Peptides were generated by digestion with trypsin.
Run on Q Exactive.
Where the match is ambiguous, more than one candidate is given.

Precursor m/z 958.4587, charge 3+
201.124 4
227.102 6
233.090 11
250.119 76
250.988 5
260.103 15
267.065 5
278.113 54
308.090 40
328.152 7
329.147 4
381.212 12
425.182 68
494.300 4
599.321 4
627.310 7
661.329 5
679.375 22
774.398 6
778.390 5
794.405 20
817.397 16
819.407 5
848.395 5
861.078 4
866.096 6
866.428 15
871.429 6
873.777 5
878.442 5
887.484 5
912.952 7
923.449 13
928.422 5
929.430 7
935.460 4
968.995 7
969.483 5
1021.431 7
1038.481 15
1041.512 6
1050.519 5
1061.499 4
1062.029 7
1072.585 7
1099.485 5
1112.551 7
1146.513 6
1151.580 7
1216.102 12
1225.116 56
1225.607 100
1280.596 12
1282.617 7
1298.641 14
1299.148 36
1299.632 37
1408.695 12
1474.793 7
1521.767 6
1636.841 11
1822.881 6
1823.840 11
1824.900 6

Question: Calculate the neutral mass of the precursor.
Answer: Result 2872.354 Da; calc: (m/z − 1.00728) × 3.

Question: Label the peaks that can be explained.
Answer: 250.119 = a2, 425.182 = b3, 1225.116 = y20^2+, 278.113 = b2, 1299.148 = y21^2+ 13C, 679.375 = y6, 794.405 = y7, 260.103 = b2-H2O, 1038.481 = y9, 866.428 = y21^3+ 13C, 1298.641 = y21^2+, 923.449 = y8, 1216.102 = y20-H2O^2+, 381.212 = y3, 1280.596 = y11, 1408.695 = y12, 1151.580 = y10, 328.152 = internal PET, 1021.431 = y9-NH3, 627.310 = internal PETWL, 866.096 = y21^3+, 1822.881 = y15, 1521.767 = y13, 227.102 = internal PE, 494.300 = y4, 201.124 = internal LS

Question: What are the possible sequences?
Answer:
1) NYFPETWLWDLKELDEN[+0.9840]GQLSFK (confidence 0.99)